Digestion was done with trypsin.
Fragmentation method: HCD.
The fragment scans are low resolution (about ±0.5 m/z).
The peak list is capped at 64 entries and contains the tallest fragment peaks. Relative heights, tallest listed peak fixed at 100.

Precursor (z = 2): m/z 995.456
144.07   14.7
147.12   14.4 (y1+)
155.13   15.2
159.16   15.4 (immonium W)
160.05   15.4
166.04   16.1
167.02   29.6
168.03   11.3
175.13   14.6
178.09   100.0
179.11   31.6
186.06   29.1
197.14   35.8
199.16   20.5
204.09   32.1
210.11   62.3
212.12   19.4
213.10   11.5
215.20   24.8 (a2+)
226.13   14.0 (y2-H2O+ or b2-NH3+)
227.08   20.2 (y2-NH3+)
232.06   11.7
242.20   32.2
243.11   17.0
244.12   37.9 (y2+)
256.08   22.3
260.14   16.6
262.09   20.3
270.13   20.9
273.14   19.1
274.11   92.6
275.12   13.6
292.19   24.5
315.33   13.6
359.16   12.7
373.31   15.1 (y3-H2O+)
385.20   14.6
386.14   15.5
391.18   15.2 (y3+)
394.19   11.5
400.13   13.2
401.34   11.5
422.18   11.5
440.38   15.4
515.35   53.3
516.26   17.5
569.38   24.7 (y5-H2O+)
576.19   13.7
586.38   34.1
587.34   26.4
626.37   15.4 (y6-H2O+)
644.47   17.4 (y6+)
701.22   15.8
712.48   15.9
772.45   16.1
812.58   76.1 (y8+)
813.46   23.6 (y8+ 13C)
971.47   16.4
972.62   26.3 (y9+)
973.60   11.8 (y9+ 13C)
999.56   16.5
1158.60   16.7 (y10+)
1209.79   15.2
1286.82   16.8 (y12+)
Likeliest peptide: LESSDGDGAWC[Carbamidomethyl]PAGPVFPK
Confidence: secure
Modified residues: carbamidomethylation on C11; Formula: C88H128N22O29S; Matched intensity: 26%; Bonds covered: 8 of 18; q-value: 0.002